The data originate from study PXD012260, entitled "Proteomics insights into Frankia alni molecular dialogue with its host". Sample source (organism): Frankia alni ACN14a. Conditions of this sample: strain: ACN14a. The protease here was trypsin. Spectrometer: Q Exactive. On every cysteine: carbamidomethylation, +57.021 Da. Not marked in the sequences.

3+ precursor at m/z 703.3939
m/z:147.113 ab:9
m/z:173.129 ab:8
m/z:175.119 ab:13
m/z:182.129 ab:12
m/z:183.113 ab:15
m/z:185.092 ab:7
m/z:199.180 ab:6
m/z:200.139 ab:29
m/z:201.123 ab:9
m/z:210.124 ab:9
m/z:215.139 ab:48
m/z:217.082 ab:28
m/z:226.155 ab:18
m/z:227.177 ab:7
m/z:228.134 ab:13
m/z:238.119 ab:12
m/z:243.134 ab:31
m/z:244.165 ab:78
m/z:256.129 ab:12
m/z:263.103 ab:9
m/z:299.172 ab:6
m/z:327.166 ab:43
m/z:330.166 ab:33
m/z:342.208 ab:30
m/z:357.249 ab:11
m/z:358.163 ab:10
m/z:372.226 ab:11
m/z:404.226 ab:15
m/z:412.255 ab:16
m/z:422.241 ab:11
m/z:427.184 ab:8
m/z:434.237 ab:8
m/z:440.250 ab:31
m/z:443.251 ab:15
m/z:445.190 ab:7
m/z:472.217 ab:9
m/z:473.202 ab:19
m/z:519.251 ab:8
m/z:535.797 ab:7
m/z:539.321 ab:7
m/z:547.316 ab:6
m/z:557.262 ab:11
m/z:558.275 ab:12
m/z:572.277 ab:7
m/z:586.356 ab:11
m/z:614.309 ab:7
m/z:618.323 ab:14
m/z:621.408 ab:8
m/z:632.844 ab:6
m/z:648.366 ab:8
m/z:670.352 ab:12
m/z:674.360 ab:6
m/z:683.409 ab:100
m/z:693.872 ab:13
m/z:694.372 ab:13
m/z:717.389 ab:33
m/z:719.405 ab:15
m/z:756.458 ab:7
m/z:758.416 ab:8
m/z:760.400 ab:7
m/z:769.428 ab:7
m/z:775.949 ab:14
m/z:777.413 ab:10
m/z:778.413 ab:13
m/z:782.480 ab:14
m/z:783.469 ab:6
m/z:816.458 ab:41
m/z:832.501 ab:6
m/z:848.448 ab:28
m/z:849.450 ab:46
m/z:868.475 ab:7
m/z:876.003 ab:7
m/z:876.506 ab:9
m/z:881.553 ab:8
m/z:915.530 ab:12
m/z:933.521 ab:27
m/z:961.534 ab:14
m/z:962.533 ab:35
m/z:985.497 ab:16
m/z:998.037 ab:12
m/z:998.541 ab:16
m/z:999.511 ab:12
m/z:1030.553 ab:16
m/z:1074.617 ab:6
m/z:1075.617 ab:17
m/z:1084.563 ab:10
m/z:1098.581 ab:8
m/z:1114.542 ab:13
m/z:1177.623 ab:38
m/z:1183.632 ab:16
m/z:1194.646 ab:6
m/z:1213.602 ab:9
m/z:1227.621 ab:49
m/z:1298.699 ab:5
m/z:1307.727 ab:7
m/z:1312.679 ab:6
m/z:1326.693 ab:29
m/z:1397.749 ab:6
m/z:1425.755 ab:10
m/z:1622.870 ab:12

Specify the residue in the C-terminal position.
Lysine, symbol K.

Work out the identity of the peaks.
y1 +K = 147.11 | y2 +P = 244.17 | y3 +L = 357.25 | y6 +SAA = 586.36 | y7 +P = 683.41 | y7^2 = 342.21 | y8 +V = 782.48 | y9 +V = 881.55 | y14^2 = 719.41 | y15^2 +I = 775.95 | y16^2 +L = 832.50 | y17^2 +S = 876.00 | y18^2 +D = 933.52 | y19^2 +E = 998.04 | b2 +IE = 243.13 | b3 +D = 358.16 | b4 +S = 445.19 | b5 +L = 558.28 | b9 = 999.51 | b10 +V = 1098.58 | b11 +E = 1227.62 | b11^2 = 614.31 | b12 +V = 1326.69 | b13 +V = 1425.76 | y2-H2O = 226.16 | b4-H2O = 427.18 | b8-NH3^2 = 434.24 | a2 = 215.14 | a3 = 330.17 | a12 = 1298.70 | internal PSA-H2O = 238.12 | internal PSA = 256.13 | internal PSAA = 327.17 | internal PSAAL = 440.25 | y17^2 iso1 = 876.51 | y19^2 iso1 = 998.54

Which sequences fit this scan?
* IEDSLIGRDVEVVPSAALPK (99%)

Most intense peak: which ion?
The signal at m/z 683.409 corresponds to y7, namely the last 7 residues (PSAALPK), charge 1+.

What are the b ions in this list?
b2, b3, b4, b5, b9, b10, b11, b12 and b13.

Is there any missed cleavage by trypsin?
Count: 1. Location: after R8.

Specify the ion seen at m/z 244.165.
m/z 244.165 corresponds to y2, i.e. the last 2 residues (PK), charge 1+.